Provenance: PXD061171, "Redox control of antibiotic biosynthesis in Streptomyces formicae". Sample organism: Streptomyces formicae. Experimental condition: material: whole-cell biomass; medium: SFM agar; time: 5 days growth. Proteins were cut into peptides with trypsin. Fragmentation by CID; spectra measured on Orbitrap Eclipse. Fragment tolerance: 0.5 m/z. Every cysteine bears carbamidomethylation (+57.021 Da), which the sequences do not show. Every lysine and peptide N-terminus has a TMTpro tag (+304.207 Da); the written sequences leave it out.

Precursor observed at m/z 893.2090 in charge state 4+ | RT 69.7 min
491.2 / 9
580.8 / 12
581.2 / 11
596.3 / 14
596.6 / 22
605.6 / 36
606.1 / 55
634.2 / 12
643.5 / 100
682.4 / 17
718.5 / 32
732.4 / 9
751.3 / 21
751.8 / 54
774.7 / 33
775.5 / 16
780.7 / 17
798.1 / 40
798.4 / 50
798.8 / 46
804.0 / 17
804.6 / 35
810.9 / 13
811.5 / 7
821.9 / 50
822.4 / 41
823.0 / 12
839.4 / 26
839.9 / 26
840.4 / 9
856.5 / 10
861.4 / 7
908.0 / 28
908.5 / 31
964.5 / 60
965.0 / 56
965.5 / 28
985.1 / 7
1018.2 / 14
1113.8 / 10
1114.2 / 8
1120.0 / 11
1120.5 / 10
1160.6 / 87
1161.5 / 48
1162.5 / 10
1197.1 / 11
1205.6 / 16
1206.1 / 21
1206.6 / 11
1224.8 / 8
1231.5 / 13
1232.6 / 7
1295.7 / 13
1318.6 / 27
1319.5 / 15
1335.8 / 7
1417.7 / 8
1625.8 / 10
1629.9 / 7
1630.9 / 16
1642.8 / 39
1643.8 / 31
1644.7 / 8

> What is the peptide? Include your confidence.
YRGEVEPIDSVAGHIPGAVSAPTTENVTADGR [firm, 99%]

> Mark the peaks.
y11^2+ = 580.8; a2 = 596.3; b9^2+ = 682.4; b18^3+ = 718.5; y7 = 732.4; b19^3+ = 751.8; b20^3+ = 780.7; b12^2+ = 810.9; y17^2+ = 821.9; b13^2+ = 839.9; y8 = 861.4; b14^2+ = 908.0; b15^2+ = 964.5; b26^3+ = 985.1; b27^3+ = 1018.2; b30^3+ = 1113.8; y11 = 1160.6; y11 isotope = 1161.5; b21-NH3^2+ or b21-H2O^2+ = 1197.1; b21^2+ = 1205.6; y12 = 1231.5; y12 isotope = 1232.6; b23-H2O^2+ = 1295.7; y13 = 1318.6; y13 isotope = 1319.5; a9 = 1335.8; y14 = 1417.7; y17-NH3 = 1625.8; y17 = 1642.8; y17 isotope = 1643.8

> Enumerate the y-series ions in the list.
y7, y8, y11, y12, y13, y14 and y17.